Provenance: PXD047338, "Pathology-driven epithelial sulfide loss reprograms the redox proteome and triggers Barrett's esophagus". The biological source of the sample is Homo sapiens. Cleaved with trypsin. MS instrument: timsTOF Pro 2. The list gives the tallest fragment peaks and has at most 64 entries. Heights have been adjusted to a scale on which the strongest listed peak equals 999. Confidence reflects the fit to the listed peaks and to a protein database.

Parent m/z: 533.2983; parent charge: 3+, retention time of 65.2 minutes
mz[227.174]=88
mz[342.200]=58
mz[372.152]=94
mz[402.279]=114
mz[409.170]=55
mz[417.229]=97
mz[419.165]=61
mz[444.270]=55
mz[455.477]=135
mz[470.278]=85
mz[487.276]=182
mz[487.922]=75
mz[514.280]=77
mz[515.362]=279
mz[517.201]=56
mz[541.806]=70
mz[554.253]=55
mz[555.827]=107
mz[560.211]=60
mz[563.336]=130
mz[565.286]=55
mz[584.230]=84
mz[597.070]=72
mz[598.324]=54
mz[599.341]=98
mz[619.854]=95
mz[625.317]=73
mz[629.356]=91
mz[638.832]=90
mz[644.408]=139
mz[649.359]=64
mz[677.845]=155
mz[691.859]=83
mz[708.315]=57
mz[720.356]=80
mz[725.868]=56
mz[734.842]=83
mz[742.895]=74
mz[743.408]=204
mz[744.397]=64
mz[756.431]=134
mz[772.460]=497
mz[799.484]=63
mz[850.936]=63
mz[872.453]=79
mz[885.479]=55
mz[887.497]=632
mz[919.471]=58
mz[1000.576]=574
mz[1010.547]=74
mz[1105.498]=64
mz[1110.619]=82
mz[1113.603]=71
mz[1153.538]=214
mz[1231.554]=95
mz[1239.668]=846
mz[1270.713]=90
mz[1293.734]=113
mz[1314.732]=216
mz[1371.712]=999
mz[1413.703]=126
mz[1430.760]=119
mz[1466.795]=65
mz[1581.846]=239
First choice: LLDQQLDQELVKR
How sure: firm
Modifications: none
Bonds covered: 9 of 12
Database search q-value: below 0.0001
Protein's organism: Homo sapiens
Order not shown by the fragments: V11-R13
Peak identities: 227.17: b2 | 342.20: b3 | 372.15: internal DQQ | 402.28: y3 | 515.36: y4 | 598.32: b5 | 619.85: y10-H2O 2+ | 644.41: y5 | 677.85: y11-NH3 2+ | 742.90: y12 2+ | 772.46: y6 | 887.50: y7 | 1000.58: y8 | 1110.62: y9-H2O | 1239.67: y10-NH3 | 1371.71: y11 | 1466.80: y12-H2O